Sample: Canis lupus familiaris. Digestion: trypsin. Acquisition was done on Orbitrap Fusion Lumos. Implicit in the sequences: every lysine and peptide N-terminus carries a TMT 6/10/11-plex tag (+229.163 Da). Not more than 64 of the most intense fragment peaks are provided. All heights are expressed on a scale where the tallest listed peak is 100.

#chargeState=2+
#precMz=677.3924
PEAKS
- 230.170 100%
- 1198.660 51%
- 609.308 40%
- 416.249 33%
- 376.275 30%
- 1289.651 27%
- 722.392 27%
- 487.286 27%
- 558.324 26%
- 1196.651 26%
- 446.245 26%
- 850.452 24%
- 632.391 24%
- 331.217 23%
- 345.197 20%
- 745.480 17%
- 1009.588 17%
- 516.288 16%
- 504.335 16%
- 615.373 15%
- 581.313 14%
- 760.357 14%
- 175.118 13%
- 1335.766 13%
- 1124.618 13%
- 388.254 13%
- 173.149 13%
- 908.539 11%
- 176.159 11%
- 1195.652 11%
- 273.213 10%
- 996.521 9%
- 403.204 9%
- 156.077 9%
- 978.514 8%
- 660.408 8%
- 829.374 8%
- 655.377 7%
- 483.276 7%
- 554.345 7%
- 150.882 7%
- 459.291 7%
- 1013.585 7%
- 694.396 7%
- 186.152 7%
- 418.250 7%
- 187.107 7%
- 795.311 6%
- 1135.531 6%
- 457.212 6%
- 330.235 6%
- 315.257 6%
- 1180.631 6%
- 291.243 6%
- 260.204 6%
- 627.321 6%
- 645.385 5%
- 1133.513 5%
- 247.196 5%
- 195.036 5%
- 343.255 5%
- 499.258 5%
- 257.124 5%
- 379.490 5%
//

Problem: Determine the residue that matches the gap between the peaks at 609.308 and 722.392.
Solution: The observed gap, 113.084, agrees with the residue mass of leucine or isoleucine (L/I), 113.084.

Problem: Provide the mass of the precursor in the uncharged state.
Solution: 1352.770 Da, where the mass equals 2 times (m/z − 1.00728).

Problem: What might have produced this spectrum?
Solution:
#1 DTYLQQK	0.99

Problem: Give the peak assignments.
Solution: 230.170 intact tag; 345.197 b1; 376.275 y1; 418.250 a2; 446.245 b2; 504.335 y2; 581.313 a3; 609.308 b3; 615.373 y3-NH3; 632.391 y3; 694.396 a4; 722.392 b4; 745.480 y4; 850.452 b5; 908.539 y5; 978.514 b6; 1009.588 y6

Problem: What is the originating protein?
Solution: Katanin p60 ATPase-containing subunit A1 (KATNA1, A0A8P0S6E4), residues 206 to 212.

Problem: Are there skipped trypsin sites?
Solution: Zero missed sites.

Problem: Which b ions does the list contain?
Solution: b1, b2, b3, b4, b5 and b6.

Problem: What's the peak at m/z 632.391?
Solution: m/z 632.391 is labelled y3, which refers to the last 3 residues (QQK), charge 1+.